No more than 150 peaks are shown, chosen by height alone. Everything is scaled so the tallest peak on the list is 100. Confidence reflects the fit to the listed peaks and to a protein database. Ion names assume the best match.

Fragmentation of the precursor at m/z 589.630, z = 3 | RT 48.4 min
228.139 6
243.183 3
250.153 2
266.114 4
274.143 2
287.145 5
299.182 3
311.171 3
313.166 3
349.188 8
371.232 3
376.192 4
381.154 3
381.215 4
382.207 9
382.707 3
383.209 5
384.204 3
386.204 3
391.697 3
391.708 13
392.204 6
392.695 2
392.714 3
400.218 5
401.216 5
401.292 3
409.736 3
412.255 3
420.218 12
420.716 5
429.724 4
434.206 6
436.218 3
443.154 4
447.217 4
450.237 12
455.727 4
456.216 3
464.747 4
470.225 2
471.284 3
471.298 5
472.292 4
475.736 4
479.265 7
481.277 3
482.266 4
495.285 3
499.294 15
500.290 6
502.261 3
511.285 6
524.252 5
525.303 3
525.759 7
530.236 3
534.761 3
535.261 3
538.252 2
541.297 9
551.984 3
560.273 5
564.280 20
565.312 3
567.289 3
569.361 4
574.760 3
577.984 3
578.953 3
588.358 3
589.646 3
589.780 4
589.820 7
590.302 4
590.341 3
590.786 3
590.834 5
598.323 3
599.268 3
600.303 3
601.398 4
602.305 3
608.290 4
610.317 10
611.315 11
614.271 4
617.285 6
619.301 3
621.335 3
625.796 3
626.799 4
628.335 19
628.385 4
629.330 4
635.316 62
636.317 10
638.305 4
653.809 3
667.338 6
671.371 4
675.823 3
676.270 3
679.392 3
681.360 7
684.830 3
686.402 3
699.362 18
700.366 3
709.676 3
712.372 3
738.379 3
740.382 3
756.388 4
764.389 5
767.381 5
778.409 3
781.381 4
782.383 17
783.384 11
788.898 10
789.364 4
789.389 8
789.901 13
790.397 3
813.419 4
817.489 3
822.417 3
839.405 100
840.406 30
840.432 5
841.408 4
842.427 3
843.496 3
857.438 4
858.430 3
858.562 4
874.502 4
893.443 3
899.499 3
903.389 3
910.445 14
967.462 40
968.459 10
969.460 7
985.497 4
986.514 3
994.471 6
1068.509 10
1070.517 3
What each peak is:
  349.188 y2
  450.237 y3
  564.280 y4
  635.316 y5
  782.383 y6
  391.697 y6²⁺
  839.405 y7
  910.445 y8
  455.727 y8²⁺
  967.462 y9
  1068.509 y10
  534.761 y10²⁺
  400.218 b5
  499.294 b6
  628.335 b7
  699.362 b8
  857.438 b10
  985.497 b12
  447.217 y8-NH3²⁺
  525.759 y10-H2O²⁺
  625.796 y12-H2O²⁺
  675.823 y13-NH3²⁺
  788.898 y16-H2O²⁺
  789.389 y16-NH3²⁺
  382.207 b5-H2O
  481.277 b6-H2O
  610.317 b7-H2O
  681.360 b8-H2O
  671.371 a8
  434.206 internal FANT
  383.209 b5-H2O iso1
  535.261 y10²⁺ iso1
  636.317 y5 iso1
  700.366 b8 iso1
  783.384 y6 iso1
  840.406 y7 iso1
  841.408 y7 iso2
  968.459 y9 iso1
  969.460 y9 iso2
Possible sequences: {"TAGGLVEATGAGFANTW(+15.99)K": "moderate"}
Measured neutral mass: 1765.868 Da

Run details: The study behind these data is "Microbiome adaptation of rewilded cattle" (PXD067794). The biological source of the sample is Bos taurus. Sample conditions: material: feces; setting: rewilded free-ranging herd, forest and coastal foraging; extract: microbial cell protein, in-gel tryptic digest. Digestion: trypsin. Instrument of acquisition: timsTOF Pro.